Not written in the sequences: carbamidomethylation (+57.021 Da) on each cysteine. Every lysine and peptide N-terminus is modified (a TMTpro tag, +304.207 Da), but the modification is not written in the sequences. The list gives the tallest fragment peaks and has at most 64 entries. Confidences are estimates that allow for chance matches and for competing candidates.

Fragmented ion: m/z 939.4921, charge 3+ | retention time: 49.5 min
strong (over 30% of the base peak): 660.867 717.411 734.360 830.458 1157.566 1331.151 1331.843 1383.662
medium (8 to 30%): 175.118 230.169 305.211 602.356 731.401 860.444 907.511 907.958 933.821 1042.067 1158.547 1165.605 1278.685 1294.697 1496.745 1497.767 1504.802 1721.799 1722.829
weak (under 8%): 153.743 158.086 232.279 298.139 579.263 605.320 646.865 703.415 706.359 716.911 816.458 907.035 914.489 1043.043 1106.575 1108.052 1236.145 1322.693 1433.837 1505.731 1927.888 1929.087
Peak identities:
* 175.118 = y1
* 298.139 = EPA internal
* 305.211 = tag ion
* 602.356 = y5
* 605.320 = b4
* 660.867 = b8 2+
* 717.411 = b9 2+
* 731.401 = y6
* 734.360 = b5
* 830.458 = b11 2+
* 860.444 = y7
* 914.489 = b13 2+
* 933.821 = precursor-NH3 3+
* 1042.067 = y16 2+
* 1106.575 = y17 2+
* 1108.052 = b16 2+
* 1157.566 = y10
* 1383.662 = y12
* 1433.837 = b9
* 1496.745 = y13
* 1929.087 = y14
Leading candidate: GGGEEPGKLPEPAEEESQVLR
Match confidence: 99%
Mods: only the fixed ones | Elemental formula: C109[13C]14H200N28[15N]4O42 | Precursor mass error: -10.8 ppm | Matched intensity: 56% | Backbone bonds with an ion: 11 of 20 | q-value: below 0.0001 | Protein match: Protein lin-28 homolog B (LIN28B, Q6ZN17) | Species: Homo sapiens | Measured neutral mass: 2815.454 Da

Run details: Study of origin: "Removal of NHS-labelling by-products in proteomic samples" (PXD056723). The study covers Homo sapiens and Bos taurus. Sample details: strain: Expi293; material: cell line tryptic peptides; treatment: Tris quench. The digesting enzyme was trypsin. Precursors were fragmented using HCD; instrument: Orbitrap Ascend.